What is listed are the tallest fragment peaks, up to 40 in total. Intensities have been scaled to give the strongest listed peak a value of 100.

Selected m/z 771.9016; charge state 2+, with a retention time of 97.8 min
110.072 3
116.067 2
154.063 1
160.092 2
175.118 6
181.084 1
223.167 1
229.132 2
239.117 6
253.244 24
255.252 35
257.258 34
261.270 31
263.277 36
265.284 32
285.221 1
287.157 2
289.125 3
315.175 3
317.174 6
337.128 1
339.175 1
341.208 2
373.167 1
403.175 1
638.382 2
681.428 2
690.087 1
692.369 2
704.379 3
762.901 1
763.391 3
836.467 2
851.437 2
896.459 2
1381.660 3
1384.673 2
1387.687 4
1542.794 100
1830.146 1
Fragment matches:
* 175.118 = y(1)
* 851.437 = y(8)
* 692.369 = b(3)
* 896.459 = b(5)
* 315.175 = y(6)-H2O^2
* 762.901 = p-H2O^2
* 763.391 = p-NH3^2
* 1542.794 = p
Suggested sequence: [+304.2071]-NSWFGISGSQR (probable, 90%)
Matched intensity: 32%
Bonds covered: 3 of 10
Protein: Serine protease HTRA2, mitochondrial (Htra2, G3I7U9)
Precursor neutral mass: 1541.789 Da
Residues the ladder does not order: N1-W3, F4-G5, I6-Q10

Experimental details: The sample was prepared from Cricetulus griseus. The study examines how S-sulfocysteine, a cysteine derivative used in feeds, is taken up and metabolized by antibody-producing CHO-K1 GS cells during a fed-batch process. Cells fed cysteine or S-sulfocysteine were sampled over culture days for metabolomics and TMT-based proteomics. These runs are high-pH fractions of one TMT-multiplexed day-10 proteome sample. Proteins were digested with trypsin. Acquisition instrument: timsTOF Pro.